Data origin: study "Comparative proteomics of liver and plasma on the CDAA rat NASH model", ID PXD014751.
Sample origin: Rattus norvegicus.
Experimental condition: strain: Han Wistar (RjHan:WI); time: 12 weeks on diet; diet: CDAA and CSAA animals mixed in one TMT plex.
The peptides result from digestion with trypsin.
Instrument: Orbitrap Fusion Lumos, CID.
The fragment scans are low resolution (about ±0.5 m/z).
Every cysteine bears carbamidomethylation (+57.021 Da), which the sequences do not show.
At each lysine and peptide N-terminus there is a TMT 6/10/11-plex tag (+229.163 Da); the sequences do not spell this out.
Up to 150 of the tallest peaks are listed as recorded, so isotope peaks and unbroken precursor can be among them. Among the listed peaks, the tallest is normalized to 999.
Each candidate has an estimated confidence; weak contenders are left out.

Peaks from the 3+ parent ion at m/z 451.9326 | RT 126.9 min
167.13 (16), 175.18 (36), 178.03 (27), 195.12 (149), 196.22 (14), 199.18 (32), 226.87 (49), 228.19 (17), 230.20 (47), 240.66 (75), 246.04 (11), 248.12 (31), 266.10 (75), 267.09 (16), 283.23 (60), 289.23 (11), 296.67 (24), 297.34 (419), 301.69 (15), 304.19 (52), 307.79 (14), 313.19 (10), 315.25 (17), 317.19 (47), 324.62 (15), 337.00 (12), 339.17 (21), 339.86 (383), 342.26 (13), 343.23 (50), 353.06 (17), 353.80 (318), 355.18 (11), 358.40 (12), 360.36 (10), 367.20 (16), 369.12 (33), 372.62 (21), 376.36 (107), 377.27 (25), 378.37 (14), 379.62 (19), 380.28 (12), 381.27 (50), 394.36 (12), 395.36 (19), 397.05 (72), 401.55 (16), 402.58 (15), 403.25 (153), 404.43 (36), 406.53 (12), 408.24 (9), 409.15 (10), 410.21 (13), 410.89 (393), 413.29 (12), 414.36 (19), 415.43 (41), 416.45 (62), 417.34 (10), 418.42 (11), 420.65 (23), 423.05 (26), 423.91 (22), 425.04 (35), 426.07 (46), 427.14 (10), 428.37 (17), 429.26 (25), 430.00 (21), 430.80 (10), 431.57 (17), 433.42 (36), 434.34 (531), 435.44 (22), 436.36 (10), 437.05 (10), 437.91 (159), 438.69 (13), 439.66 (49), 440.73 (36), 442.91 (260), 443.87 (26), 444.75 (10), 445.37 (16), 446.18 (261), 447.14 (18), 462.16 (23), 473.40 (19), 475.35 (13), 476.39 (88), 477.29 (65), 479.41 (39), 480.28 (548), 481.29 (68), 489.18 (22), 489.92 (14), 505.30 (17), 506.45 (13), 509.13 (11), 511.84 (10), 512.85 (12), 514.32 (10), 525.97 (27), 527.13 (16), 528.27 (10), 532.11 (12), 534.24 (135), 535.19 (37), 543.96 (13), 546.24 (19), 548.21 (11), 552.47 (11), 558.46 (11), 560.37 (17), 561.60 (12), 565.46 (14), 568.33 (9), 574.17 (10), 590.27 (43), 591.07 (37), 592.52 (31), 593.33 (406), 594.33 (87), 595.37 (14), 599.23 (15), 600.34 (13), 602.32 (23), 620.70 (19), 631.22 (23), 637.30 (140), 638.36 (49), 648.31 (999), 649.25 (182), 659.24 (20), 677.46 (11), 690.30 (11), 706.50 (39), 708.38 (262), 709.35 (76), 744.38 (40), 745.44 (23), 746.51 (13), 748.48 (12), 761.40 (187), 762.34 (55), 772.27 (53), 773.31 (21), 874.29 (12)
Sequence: LHLINMVER, 0.99
Modified residues: only the fixed ones
Formula: C57[13C]4H105N16[15N]O15S
Error: -3.1 ppm
Bond coverage: 8 of 8
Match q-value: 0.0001
Source protein: Ubiquitin carboxyl-terminal hydrolase (Usp5, A6ILL7)
Protein positions: 441-449
Taxon: Rattus norvegicus
Order not shown by the fragments: none
What each peak is:
175.18	y1
297.34	b3++
304.19	y2
343.23	b1
353.80	b4++
381.27	y6++
403.25	y3
404.43	y3 iso1
410.89	b5++
437.91	y7++
446.18	prec-H2O+++
476.39	b6++
480.28	b2
481.29	b2 iso1
534.24	y4
535.19	y4 iso1
593.33	b3
594.33	b3 iso1
648.31	y5
649.25	y5 iso1
706.50	b4
761.40	y6
762.34	y6 iso1